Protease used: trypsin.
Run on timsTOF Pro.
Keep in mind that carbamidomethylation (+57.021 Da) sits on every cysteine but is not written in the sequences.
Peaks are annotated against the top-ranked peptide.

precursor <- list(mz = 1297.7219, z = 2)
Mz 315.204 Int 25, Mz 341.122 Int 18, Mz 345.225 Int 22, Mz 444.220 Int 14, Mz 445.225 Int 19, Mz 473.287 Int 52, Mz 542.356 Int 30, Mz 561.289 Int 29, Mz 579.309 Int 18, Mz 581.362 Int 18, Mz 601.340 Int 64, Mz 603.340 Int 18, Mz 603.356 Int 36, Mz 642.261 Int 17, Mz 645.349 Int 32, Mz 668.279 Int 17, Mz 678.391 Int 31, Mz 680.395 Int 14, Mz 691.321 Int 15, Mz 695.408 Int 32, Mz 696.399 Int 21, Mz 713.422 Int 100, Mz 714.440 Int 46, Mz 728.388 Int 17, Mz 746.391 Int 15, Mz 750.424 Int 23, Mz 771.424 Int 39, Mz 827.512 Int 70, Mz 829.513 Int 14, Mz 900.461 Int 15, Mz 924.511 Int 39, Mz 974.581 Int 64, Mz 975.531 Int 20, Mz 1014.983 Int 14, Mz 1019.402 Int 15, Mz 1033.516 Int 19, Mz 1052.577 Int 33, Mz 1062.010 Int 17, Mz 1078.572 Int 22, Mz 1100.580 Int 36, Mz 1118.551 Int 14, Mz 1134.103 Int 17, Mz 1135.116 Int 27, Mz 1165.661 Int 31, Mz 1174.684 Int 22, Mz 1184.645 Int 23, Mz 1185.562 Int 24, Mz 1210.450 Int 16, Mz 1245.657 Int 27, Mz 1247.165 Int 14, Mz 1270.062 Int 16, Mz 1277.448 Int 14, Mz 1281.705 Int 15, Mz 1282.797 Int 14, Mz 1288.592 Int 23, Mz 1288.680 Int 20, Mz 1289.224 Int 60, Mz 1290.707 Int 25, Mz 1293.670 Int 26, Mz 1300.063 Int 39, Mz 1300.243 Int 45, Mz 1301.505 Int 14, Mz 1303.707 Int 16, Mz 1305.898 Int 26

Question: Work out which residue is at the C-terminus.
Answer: It is arginine (R).

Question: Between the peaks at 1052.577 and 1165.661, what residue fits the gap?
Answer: The distance between the peaks is 113.084, which fits the residue mass of leucine or isoleucine (L/I), 113.084.

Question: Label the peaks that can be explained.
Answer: 713.422 = b7, 827.512 = y7, 601.340 = y5, 974.581 = y8, 1289.224 = p-NH3^2, 473.287 = y4, 924.511 = b9, 1052.577 = b10, 695.408 = b7-H2O, 1165.661 = b11, 542.356 = b5, 1184.645 = y21^2, 345.225 = y3, 696.399 = b7-NH3, 581.362 = b6-H2O

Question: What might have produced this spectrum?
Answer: LITITGNPNQIQQAQFLLQQAVR
Probability correct: 99%
Likely co-fragmented peptide: GDWLGENDCYAVLSLEPLPTESK (2+), giving 561.289 = y5, 771.424 = y7, 1100.580 = y10, 1210.450 = b10